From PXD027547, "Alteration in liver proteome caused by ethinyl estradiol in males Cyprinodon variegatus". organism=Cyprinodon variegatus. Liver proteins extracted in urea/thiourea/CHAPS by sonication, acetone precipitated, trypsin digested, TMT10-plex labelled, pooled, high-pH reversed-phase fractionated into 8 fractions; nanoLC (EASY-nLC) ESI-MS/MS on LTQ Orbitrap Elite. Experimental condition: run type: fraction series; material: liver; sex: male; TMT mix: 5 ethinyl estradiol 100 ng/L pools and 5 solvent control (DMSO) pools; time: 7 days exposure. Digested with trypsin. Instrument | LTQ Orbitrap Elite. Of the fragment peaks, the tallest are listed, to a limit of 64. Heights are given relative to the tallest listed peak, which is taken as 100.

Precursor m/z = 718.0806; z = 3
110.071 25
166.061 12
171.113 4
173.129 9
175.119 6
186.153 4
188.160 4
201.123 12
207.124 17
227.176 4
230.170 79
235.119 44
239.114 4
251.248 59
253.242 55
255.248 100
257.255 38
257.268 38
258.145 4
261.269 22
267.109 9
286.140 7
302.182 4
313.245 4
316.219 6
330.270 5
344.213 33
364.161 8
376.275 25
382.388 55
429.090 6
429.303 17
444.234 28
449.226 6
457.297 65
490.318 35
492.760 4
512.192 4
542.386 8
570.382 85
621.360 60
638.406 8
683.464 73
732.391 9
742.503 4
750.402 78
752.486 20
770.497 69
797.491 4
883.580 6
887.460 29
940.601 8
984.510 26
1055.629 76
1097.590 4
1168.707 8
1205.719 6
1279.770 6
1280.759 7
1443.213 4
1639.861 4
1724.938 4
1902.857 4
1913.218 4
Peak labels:
376.275 → y1
490.318 → y2
621.360 → y3
750.402 → y4
887.460 → y5
444.234 → y5++
984.510 → y6
492.760 → y6++
1097.590 → y7
344.213 → b1
457.297 → b2
570.382 → b3
683.464 → b4
770.497 → b5
883.580 → b6
940.601 → b7
1055.629 → b8
1168.707 → b9
732.391 → y4-H2O
752.486 → b5-H2O
316.219 → a1
429.303 → a2
542.386 → a3
742.503 → a5
171.113 → internal-IG
173.129 → internal-LS-CO
201.123 → internal-LS
207.124 → internal-PH-CO
227.176 → internal-LL
235.119 → internal-PH
239.114 → internal-HE-CO
258.145 → internal-SIG
267.109 → internal-HE
286.140 → internal-IGD
364.161 → internal-PHE
512.192 → internal-HEMN
110.071 → Imm-H
230.170 → intact tag
Top hit: [+229.1629]-NLLLSIGDLPHEMNK[+229.1629], probability 99%
Mods: a TMT 6/10/11-plex tag on the N-terminus and a TMT 6/10/11-plex tag on K15; Theoretical neutral mass: 2151.2128 Da; Precursor mass error: +3.3 ppm; Matched intensity: 68%; Neutral mass: 2151.220 Da; Order taken from the database: none